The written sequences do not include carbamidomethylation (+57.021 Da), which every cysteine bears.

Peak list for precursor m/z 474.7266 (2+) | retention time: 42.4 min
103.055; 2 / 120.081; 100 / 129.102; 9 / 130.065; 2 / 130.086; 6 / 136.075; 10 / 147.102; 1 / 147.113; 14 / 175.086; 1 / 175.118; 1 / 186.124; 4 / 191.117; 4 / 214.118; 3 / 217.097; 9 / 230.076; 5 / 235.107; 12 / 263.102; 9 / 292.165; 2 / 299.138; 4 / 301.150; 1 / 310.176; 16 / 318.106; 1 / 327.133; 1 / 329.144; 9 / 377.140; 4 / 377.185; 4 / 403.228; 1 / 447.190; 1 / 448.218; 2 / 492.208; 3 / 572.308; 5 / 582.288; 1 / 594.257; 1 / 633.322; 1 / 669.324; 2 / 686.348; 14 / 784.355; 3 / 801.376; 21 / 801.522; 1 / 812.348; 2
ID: FDNVYYK, 99%
Mods: none
Molecular formula: C46H61N9O13
Theoretical neutral mass: 947.4389 Da
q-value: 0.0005
Neutral mass: 947.439 Da
Annotation: y(1) +K 147.11, y(2) +Y 310.18, y(4) +VY 572.31, y(5) +N 686.35, y(6) +D 801.38, b(2) +FD 263.10, y(1)-H2O 129.10, y(1)-NH3 130.09, y(2)-H2O 292.17, y(5)-NH3 669.32, y(6)-NH3 784.36, a(2) 235.11, int NV-CO 186.12, int NV 214.12, int DN 230.08, int YY-CO 299.14, int YY 327.13, int DNV 329.14, int DNVY 492.21, immonium F 120.08, immonium Y 136.08

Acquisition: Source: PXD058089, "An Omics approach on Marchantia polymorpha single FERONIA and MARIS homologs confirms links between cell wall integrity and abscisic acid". Organism(s): Marchantia polymorpha. Sample conditions: run type: fraction series; material: thallus with rhizoids; pooled conditions: Tak-1, Tak-2, Mpfer-1, Mpmri-1; extract: strong cation exchange fractionation; fraction: SCX fraction 5. The peptides result from digestion with trypsin. Instrument = Q Exactive Plus; fragmentation = HCD.